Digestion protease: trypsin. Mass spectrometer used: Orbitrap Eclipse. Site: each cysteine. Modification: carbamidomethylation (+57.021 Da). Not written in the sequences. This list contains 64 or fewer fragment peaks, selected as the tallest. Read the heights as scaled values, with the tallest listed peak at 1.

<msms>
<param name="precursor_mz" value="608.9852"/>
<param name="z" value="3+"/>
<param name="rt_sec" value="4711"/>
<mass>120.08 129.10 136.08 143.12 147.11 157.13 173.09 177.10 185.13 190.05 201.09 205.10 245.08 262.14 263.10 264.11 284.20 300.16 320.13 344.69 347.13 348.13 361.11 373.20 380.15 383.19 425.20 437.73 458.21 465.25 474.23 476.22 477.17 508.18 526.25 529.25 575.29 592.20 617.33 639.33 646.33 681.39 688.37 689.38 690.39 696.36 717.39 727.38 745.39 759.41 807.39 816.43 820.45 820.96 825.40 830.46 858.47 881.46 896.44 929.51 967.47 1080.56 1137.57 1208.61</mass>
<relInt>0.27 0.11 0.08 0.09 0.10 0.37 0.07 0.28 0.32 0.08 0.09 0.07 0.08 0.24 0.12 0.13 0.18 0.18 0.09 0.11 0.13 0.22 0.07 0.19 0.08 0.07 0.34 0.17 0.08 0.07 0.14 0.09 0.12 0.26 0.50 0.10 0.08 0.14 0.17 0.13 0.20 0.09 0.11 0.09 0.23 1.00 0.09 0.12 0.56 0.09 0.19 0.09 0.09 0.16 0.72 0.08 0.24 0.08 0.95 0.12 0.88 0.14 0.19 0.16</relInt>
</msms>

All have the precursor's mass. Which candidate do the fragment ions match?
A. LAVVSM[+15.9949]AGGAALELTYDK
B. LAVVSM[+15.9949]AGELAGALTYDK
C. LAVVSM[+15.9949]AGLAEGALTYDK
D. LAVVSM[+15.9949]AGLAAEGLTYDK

Select D (LAVVSM[+15.9949]AGLAAEGLTYDK).

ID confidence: 0.99
Fragment ions:
mz,ion
147.11,y1
262.14,y2
425.20,y3
526.25,y4
639.33,y5
696.36,y6
825.40,y7
896.44,y8
967.47,y9
1080.56,y10
1137.57,y11
1208.61,y12
185.13,b2
284.20,b3
617.33,b6
688.37,b7
745.39,b8
858.47,b9
929.51,b10
129.10,y1-H2O
807.39,y7-H2O
681.39,b8-CH4SO
727.38,b8-H2O
157.13,a2
173.09,internal-AE-CO
201.09,internal-AE
380.15,internal-TYD
136.08,imm. Y